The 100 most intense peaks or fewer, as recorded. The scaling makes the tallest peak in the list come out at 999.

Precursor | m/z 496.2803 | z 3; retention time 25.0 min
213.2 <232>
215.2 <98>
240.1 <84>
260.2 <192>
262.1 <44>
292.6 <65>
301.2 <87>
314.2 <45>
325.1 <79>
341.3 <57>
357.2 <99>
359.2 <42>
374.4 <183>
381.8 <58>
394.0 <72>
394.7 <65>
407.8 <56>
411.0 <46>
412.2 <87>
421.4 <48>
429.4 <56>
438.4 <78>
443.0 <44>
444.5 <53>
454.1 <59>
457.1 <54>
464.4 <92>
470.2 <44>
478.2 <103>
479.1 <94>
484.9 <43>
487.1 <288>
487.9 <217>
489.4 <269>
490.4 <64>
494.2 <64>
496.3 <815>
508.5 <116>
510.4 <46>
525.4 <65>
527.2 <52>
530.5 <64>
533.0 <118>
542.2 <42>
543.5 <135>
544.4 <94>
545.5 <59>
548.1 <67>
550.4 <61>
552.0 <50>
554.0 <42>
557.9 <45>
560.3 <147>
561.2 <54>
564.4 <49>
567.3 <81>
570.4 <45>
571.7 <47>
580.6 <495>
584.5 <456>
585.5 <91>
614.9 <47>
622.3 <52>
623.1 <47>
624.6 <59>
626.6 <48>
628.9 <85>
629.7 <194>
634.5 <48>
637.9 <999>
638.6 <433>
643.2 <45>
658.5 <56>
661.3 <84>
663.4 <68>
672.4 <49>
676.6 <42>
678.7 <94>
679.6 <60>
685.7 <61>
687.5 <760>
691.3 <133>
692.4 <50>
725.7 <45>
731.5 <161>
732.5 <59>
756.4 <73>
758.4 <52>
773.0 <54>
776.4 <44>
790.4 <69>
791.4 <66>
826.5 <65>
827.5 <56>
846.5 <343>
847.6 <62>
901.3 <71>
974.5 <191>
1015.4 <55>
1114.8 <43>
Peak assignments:
- 260.2: y2
- 374.4: y3
- 584.5: y5
- 731.5: y6
- 846.5: y7
- 974.5: y8
- 580.6: y10++
- 637.9: y11++
- 687.5: y12++
- 213.2: b2
- 756.4: b7
- 567.3: y5-NH3
- 628.9: y11-H2O++
- 357.2: y3-NH3 or a4
- 585.5: y5 13C
- 732.5: y6 13C
- 847.6: y7 13C
ID: IVDGQKDFPINLK - confident
Modifications: none; Chemical formula: C68H111N17O20; Monoisotopic mass: 1485.8191 Da; Precursor error: -0.0 ppm; Explained intensity: 39%; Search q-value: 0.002; Precursor neutral mass: 1485.819 Da; Residues the ladder does not order: G4-Q5, P9-I10, L12-K13

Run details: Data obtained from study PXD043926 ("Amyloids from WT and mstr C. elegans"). The sample was sourced from Caenorhabditis elegans. Experimental condition: strain: N2; genotype: wild type; material: whole worms; time: young adult; extract: amyloid enrichment (water-recovered, NaCl-precipitated insoluble fraction). The peptides come from proteins digested with trypsin. Which instrument and fragmentation? Orbitrap Fusion Lumos and HCD. The fragment scans are low resolution (about ±0.5 m/z).